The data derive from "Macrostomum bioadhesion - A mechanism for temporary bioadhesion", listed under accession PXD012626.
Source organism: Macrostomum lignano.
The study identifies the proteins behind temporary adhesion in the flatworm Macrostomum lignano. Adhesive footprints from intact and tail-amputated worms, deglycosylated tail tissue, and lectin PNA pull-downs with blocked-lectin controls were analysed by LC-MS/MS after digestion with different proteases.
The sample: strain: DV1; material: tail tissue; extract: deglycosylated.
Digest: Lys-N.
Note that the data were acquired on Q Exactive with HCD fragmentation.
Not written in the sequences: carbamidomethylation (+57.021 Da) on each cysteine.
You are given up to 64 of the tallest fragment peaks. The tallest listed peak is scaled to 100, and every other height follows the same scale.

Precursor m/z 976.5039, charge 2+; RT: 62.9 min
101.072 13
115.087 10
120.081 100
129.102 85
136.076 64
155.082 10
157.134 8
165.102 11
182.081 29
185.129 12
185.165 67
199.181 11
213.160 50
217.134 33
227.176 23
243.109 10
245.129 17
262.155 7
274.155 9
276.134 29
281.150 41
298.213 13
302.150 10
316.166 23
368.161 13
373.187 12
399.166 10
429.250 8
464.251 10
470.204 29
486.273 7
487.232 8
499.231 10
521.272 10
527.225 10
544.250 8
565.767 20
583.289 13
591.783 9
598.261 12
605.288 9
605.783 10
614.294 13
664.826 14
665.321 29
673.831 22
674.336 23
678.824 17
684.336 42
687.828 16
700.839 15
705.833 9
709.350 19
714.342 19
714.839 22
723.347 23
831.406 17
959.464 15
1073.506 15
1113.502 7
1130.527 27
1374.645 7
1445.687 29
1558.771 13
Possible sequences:
  KSTFGYFQNGPFAILVY | 99%
Molecular formula: C96H134N20O24 | Theoretical neutral mass: 1950.9880 Da | Explained intensity: 72% | Backbone bonds with an ion: 13 of 16 | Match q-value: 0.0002 | Neutral mass: 1950.993 Da | Order not shown by the fragments: K1-F4
What each peak is: 101.072 -> immonium Q, 120.081 -> immonium F, 136.076 -> immonium Y, 155.082 -> internal-GP, 157.134 -> internal-AI-CO, 182.081 -> y1, 185.129 -> internal-AI, 185.165 -> internal-LV-CO, 199.181 -> internal-IL-CO, 213.160 -> internal-LV, 217.134 -> internal-PF-CO, 227.176 -> internal-IL, 243.109 -> internal-QN, 245.129 -> internal-PF, 276.134 -> internal-FQ, 281.150 -> y2, 298.213 -> internal-AIL, 302.150 -> internal-GPF, 316.166 -> internal-PFA, 368.161 -> internal-FGY, 373.187 -> internal-GPFA, 429.250 -> internal-PFAI, 464.251 -> b4, 521.272 -> b5, 565.767 -> b10²⁺, 605.288 -> b11-H2O²⁺, 605.783 -> b11-NH3²⁺, 614.294 -> b11²⁺, 678.824 -> b12-H2O²⁺, 684.336 -> b6, 687.828 -> b12²⁺, 714.342 -> b13-H2O²⁺, 714.839 -> b13-NH3²⁺, 723.347 -> b13²⁺, 831.406 -> b7, 959.464 -> b8, 1073.506 -> b9, 1113.502 -> b10-NH3, 1130.527 -> b10, 1374.645 -> b12, 1445.687 -> b13, 1558.771 -> b14